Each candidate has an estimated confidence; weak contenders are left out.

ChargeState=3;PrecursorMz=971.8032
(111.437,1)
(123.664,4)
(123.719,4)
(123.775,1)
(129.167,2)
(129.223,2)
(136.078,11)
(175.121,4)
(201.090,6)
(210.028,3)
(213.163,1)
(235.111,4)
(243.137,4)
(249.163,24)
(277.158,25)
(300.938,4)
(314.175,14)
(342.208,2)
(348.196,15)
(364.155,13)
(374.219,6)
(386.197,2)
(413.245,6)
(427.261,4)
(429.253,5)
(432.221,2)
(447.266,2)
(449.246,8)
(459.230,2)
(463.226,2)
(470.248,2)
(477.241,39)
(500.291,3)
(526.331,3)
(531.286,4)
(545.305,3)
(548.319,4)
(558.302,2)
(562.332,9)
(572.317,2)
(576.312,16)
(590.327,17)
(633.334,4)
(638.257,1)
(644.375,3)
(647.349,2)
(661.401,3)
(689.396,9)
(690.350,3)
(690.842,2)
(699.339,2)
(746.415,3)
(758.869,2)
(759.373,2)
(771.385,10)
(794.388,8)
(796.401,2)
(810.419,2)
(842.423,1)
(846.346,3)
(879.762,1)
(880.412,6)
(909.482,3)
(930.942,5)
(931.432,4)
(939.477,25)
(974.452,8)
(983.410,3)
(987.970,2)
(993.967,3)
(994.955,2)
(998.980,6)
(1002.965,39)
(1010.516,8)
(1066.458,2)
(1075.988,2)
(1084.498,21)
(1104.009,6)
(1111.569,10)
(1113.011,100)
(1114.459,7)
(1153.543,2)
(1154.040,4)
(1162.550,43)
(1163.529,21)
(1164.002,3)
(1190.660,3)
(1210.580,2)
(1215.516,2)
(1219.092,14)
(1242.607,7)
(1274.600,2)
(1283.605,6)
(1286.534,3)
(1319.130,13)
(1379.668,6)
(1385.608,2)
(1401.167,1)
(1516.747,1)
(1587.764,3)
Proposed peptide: IYAELVGYGSTGDAHHMTAPAPNGEGAAR (confidence 99%)
Elemental formula: C125H189N37O42S | Source protein: 3-oxoacyl-[acyl-carrier-protein] synthase 2 (fabF, A0A1D2KUI8) | Location: 252-280 | Taxon: Brochothrix thermosphacta | Order not shown by the fragments: I1-Y2, G12-D13, P22-E25, G26-A28
Annotation:
136.078 → imm(Y)
175.121 → y1
201.090 → internal-AE
213.163 → internal-LV
235.111 → internal-YA
243.137 → internal-EL
249.163 → a2
277.158 → b2
314.175 → internal-AEL
342.208 → internal-ELV
348.196 → b3
364.155 → internal-YAE
374.219 → y4
386.197 → y8^2+
413.245 → internal-AELV
449.246 → a4
459.230 → b4-H2O
470.248 → y10^2+
477.241 → b4
562.332 → a5
572.317 → b5-H2O
590.327 → b5
661.401 → a6
689.396 → b6
746.415 → b7
758.869 → y15^2+
759.373 → y15^2+ iso1
771.385 → y8
794.388 → y16^2+
842.423 → y9
880.412 → y18^2+
909.482 → b8
930.942 → y19^2+
939.477 → y10
974.452 → y20^2+
987.970 → b19^2+
993.967 → y21-H2O^2+
1002.965 → y21^2+
1010.516 → y11
1075.988 → y22-NH3^2+
1084.498 → y22^2+
1104.009 → y23-H2O^2+
1111.569 → y12
1113.011 → y23^2+
1153.543 → y24-H2O^2+
1154.040 → y24-NH3^2+
1162.550 → y24^2+
1210.580 → y25-NH3^2+
1219.092 → y25^2+
1242.607 → y13
1274.600 → y26-H2O^2+
1283.605 → y26^2+
1319.130 → y27^2+
1379.668 → y14
1587.764 → y16

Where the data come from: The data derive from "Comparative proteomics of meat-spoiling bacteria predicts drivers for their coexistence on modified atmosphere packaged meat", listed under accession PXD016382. Recorded for this sample: material: bacterial cells; medium: meat simulation medium; time: exponential growth phase. Enzyme: trypsin. Precursors were fragmented using HCD; instrument: Q Exactive HF-X.